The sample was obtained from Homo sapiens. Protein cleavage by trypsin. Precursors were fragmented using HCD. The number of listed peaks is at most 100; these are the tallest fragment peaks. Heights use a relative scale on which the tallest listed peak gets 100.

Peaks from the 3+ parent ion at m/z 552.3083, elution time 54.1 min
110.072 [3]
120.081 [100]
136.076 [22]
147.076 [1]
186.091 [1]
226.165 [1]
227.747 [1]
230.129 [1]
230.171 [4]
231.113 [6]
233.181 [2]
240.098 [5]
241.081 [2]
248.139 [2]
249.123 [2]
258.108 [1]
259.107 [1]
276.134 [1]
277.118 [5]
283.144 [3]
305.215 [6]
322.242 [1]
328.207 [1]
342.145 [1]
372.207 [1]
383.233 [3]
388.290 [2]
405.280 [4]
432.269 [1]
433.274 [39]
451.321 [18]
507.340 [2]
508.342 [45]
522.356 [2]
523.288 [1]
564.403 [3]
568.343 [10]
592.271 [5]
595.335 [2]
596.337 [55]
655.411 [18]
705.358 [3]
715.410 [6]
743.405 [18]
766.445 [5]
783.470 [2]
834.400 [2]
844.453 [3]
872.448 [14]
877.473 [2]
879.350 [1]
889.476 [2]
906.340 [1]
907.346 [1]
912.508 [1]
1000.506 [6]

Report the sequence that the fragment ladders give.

Given a precursor m/z of 552.3083 and a charge of 3+, the neutral mass equals 1653.903 Da.

We read the y series from the C-terminus, starting from water plus a proton (19.018):
y1 451.321: +432.303 = K(+304.21)
y2 508.342: +57.021 = G
y3 655.411: +147.069 = F
y4 783.470: +128.059 = Q
y5 912.508: +129.038 = E
Delta (MH+ - last y): 742.40 = an open gap

b series, read from the N-terminus, starting from a proton (1.007):
b1 433.274: +432.267 = Q with the terminal +304.21
b2 596.337: +163.063 = Y
b3 743.405: +147.068 = F
b4 872.448: +129.043 = E
b5 1000.506: +128.058 = Q
From the last b ion to the whole peptide (MH+, less water): 636.39 = an open gap

The matched peptide is (+304.21)-QYFEQFGK(+304.21), calculated mass 1653.901 Da.

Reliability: very high, 99%
What each peak is: 120.081 (F immonium); 136.076 (Y immonium); 226.165 (y1²⁺); 240.098 (EQ-H2O internal); 248.139 (QF-CO internal); 249.123 (FE-CO internal); 258.108 (EQ internal); 259.107 (FE-H2O internal); 276.134 (QF internal); 277.118 (FE internal); 305.215 (intact tag); 328.207 (y3²⁺); 405.280 (a1); 433.274 (b1); 451.321 (y1); 508.342 (y2); 568.343 (a2); 596.337 (b2); 655.411 (y3); 715.410 (a3); 743.405 (b3); 766.445 (y4-NH3); 783.470 (y4); 844.453 (a4); 872.448 (b4); 912.508 (y5); 1000.506 (b5)